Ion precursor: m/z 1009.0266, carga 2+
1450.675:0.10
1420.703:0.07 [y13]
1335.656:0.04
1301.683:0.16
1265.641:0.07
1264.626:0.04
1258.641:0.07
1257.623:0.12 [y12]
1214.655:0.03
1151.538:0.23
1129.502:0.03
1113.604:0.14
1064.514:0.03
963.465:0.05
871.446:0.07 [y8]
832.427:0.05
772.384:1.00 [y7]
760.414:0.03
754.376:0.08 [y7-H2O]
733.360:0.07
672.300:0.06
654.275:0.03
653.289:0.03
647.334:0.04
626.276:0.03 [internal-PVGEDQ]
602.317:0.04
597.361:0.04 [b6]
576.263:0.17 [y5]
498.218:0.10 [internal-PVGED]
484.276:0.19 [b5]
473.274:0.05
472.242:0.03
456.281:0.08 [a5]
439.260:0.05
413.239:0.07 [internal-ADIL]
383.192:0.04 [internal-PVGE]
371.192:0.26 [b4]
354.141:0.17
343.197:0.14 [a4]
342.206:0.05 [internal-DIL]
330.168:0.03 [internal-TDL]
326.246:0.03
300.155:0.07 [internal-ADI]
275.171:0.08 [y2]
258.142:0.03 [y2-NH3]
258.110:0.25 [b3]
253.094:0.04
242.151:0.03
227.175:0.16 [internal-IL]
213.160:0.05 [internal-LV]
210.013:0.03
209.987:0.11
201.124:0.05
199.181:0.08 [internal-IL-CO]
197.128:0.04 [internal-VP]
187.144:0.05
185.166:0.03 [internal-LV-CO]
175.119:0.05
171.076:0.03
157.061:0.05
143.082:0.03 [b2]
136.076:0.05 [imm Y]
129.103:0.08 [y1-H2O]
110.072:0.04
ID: AADILLYGTDLVPVGEDQK
Probability: 0.99
Formula: C90H145N21O31
Monoisotopic mass: 2016.0415 Da
Intensity explained: 62%
Backbone bonds with an ion: 10 of 18
From protein: Tryptophan--tRNA ligase (trpS, P21656)
Location: 131-149
Protein's organism: Bacillus subtilis
Observed mass: 2016.039 Da
Termini: one end was not made by the enzyme
Order not fixed by the main ion series: G8-L11, P13-V14, G15-D17, Q18-K19

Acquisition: Sample species: Bacillus subtilis subsp. subtilis str. 168. Conditions of this sample: strain: 168. The sample was digested using trypsin. The instrument was Q Exactive.